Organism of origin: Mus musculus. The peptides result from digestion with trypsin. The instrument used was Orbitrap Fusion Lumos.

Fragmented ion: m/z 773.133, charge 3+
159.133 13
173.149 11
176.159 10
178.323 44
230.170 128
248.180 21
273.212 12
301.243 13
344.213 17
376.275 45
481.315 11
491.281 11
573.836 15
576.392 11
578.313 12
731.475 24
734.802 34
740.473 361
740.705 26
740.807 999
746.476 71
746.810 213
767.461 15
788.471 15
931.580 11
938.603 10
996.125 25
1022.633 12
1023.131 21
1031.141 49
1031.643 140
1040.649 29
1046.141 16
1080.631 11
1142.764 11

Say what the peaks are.
230.170 tag ion
344.213 b_1
376.275 y_1
491.281 b_2
573.836 b_7-98^2
578.313 b_3
740.473 precursor-98^3
767.461 precursor-17^3
938.603 y_11-98^2
1142.764 y_6-98

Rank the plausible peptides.
(+229.16)-NFSAAK(+229.16)S(+79.97)LLNK(+229.16)K(+229.16)
P(correct): 98%

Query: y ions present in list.
y1.

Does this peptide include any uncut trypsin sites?
The number of missed sites is 2: after K6 and K11.

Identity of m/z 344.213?
What appears at m/z 344.213 is b_1, namely the first residue (N), charge 1+.